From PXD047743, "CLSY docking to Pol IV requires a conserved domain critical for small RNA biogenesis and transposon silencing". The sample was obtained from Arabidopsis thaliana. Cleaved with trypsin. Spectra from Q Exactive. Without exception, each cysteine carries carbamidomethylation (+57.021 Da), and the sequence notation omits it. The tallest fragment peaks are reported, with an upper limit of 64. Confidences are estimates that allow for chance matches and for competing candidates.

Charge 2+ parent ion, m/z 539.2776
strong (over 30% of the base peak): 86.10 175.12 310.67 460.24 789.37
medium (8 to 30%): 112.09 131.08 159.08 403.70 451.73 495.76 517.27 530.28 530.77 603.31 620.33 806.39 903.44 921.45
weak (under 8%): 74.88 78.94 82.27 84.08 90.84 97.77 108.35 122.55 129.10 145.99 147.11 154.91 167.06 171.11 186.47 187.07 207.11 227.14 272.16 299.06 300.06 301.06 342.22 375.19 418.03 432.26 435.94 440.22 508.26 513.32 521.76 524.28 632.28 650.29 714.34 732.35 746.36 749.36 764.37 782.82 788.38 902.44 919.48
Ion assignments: 86.10 is Imm-L/I | 789.37 is y7-NH3 | 460.24 is y8^2 | 175.12 is y1 | 310.67 is y5^2 | 159.08 is b2 | 131.08 is a2 | 806.39 is y7 | 603.31 is y5-NH3 | 530.28 is precursor-H2O^2 | 112.09 is Imm-R-NH3 | 903.44 is b9 | 403.70 is y7^2 | 495.76 is y9^2 | 530.77 is precursor-NH3^2 | 620.33 is y5 | 451.73 is y8-NH3^2 | 902.44 is y8-NH3 | 732.35 is y6-NH3 | 272.16 is b3 | 375.19 is y6^2 | 187.07 is int. GE | 788.38 is y7-H2O | 171.11 is int. IG | 919.48 is y8 | 440.22 is b5-H2O | 432.26 is y3
Leading candidate: SAIGEGMTRR
Chance of being right: 99%
Other candidates: none in contention
Elemental formula: C42H76N16O15S
Precursor error: +0.9 ppm
Matched intensity: 78%
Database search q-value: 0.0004
Order not shown by the fragments: G6-M7, T8-R9